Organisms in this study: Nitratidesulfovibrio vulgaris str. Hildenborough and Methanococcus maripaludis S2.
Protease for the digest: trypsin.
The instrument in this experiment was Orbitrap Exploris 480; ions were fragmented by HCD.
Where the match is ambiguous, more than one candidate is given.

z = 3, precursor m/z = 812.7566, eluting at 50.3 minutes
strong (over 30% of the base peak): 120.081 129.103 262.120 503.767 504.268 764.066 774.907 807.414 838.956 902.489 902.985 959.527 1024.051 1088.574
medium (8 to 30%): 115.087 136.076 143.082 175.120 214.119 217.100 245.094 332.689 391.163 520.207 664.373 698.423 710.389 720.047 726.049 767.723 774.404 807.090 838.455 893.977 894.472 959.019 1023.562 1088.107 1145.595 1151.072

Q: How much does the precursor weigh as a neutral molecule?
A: The neutral mass is 2435.248 Da, from (m/z − 1.00728) × 3.

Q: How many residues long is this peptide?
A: 19 residues.

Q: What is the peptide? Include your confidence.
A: FNEEIQKEIIADVQDWFRR (99%)

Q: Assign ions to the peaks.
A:
- 120.081: F immonium
- 175.120: y1+
- 245.094: b2-NH3+
- 262.120: b2+
- 332.689: y4++
- 391.163: b3+
- 503.767: y7++
- 504.268: y7++ M+1
- 520.207: b4+
- 664.373: y4+
- 774.404: y12++
- 838.455: y13++
- 838.956: y13++ M+1
- 893.977: y14-NH3++
- 894.472: y14-NH3++ M+1
- 902.489: y14++
- 959.019: y15++

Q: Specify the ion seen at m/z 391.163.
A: The m/z 391.163 peak is b3+, meaning the first 3 residues (FNE), charge 1+.